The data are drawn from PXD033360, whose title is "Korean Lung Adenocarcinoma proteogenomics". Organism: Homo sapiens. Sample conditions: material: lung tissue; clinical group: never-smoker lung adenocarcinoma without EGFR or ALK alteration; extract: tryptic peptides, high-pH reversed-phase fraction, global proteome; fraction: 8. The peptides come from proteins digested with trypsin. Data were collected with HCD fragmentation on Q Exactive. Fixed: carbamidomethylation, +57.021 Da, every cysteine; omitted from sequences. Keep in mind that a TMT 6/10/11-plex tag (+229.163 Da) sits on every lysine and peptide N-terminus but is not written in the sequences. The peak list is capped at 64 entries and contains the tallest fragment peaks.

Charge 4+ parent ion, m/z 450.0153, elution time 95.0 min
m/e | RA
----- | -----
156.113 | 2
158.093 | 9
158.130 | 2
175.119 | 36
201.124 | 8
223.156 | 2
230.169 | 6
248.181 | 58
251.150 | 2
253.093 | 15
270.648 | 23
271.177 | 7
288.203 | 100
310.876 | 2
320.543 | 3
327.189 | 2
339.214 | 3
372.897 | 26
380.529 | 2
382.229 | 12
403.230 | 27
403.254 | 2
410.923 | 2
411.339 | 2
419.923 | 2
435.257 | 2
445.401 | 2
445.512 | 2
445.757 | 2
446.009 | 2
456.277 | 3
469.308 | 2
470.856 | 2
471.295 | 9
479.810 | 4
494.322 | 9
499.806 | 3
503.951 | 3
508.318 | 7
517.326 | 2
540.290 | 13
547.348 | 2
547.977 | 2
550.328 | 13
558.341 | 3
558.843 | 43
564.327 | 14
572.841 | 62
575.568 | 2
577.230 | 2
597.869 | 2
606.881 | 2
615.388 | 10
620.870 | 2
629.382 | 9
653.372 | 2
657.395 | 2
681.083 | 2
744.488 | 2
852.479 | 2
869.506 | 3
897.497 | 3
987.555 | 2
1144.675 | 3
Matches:
- SGNLDKALDHLR (0.60)
- SGNLDKALHDLR (0.25)
- anything else (0.15)
These differ by one swap of neighbours.
Peak labels for the first candidate: y1-NH3+ 158.09 | y1+ 175.12 | int(HL-CO) 223.16 | intact tag 230.17 | int(HL) 251.15 | int(DH) 253.09 | y4++ 270.65 | y2-NH3+ 271.18 | y2+ 288.20 | y5++ 327.19 | precursor-H2O++++ 445.51 | precursor-NH3++++ 445.76 | precursor-NH3++++ iso1 446.01 | b10+++ 503.95 | y4+ 540.29 | b7-NH3++ 564.33 | b7++ 572.84 | b8-NH3++ 620.87 | b8++ 629.38 | y5+ 653.37 | b7+ 1144.68